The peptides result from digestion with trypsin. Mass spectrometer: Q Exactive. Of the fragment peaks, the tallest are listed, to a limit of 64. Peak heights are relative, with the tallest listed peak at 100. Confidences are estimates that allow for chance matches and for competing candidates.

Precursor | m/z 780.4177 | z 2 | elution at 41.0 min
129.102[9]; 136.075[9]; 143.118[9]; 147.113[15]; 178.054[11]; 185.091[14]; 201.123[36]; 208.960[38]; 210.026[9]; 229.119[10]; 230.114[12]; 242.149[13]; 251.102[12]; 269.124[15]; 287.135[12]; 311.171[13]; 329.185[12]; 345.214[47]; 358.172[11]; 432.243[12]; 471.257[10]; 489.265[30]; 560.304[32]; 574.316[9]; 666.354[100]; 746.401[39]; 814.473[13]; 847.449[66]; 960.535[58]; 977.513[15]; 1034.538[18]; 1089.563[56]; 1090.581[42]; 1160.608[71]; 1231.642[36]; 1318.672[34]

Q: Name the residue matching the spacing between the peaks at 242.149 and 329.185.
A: The distance between the peaks is 87.036, which fits the residue mass of serine (S), 87.032.

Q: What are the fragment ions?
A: 129.102 y1-H2O, 147.113 y1, 185.091 int(SP), 201.123 int(IS), 230.114 int(SAA), 242.149 b3, 311.171 b4-H2O, 329.185 b4, 345.214 y3, 432.243 y4, 471.257 b6, 489.265 y5, 560.304 y6, 746.401 y8, 847.449 y9, 960.535 y10, 1089.563 y11, 1160.608 y12, 1231.642 y13, 1318.672 y14

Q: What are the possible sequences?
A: AGISAAELTSVAGSPTK, 99%